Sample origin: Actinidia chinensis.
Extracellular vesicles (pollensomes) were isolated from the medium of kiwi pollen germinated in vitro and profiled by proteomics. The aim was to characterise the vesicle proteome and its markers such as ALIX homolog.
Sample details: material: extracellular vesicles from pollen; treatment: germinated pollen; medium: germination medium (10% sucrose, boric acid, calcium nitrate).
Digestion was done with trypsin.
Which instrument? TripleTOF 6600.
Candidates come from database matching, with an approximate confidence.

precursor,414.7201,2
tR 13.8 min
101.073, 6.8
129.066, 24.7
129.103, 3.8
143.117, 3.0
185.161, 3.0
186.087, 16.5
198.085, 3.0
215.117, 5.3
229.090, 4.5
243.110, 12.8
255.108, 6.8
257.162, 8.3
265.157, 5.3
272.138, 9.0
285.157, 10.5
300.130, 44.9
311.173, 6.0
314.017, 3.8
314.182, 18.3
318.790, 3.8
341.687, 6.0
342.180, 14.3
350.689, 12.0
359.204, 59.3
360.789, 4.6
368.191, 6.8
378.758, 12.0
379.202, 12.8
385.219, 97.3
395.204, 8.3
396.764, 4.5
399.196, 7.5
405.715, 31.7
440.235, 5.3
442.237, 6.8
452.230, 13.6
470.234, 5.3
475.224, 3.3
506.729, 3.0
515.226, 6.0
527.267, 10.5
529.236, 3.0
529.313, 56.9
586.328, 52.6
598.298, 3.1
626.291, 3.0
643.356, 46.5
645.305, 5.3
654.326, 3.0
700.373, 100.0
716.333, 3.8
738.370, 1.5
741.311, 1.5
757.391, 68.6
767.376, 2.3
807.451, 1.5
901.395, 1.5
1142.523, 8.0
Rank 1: AGGGGIGPSR [99%]
PTMs: none | Molecular formula: C33H57N13O12 | Calculated monoisotopic mass: 827.4250 Da | Bond coverage: 7 of 9 | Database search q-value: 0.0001 | Precursor neutral mass: 827.426 Da | Order taken from the database: I6-G7, P8-S9
Explained peaks: y8 (700.373) | y9 (757.391) | y3 (359.204) | y5 (529.313) | y6 (586.328) | y7 (643.356) | b5 (300.130) | precursor-H2O(2+) (405.715) | b2 (129.066) | b3 (186.087) | y3-NH3 (342.180) | b7-H2O (452.230) | b4 (243.110) | y9(2+) (379.202) | y8(2+) (350.689) | y6-NH3(2+) (285.157) | a5 (272.138) | b6-H2O (395.204) | y4-NH3 (399.196) | a2 (101.073) | a7 (442.237) | y8-H2O(2+) (341.687) | y5(2+) (265.157) | b7 (470.234) | b9 (654.326)